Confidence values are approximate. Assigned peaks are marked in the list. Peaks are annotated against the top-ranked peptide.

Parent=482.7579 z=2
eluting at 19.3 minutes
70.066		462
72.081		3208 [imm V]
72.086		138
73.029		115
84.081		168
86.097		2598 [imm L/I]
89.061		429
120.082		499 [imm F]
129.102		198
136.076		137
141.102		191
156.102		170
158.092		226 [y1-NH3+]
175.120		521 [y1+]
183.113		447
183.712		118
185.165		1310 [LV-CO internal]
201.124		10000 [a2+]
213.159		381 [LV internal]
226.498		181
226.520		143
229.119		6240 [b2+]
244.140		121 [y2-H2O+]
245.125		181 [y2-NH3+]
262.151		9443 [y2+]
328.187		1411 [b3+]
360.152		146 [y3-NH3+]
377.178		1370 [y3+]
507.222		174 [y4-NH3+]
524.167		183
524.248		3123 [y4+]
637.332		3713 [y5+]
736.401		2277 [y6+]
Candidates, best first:
* DLVLFN[Deamidated]SR | 0.99
Elemental formula: C43H69N11O14
Calculated mass: 963.5025 Da
Matched intensity: 94%
Bonds covered: 6 of 7
Neutral mass: 963.501 Da
Order not fixed by the main ion series: D1-L2

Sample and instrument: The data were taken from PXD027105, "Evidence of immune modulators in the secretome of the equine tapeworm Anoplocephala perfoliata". Adult equine tapeworms were maintained in vitro and their secretome was fractionated by size exclusion chromatography into extracellular vesicles (EVs) and EV-depleted excretory-secretory products (ESP). Proteomics profiled whole EVs, trypsin-shaved EV surface proteins and EV-depleted ESP to identify putative immune modulators, searched against a new de novo transcriptome. Sample details: organism: Anoplocephala perfoliata; material: excretory-secretory products (culture supernatant of adult worms); medium: supplemented DMEM; time: 5 h in vitro maintenance. Enzyme: trypsin. The spectra were recorded on Q Exactive HF.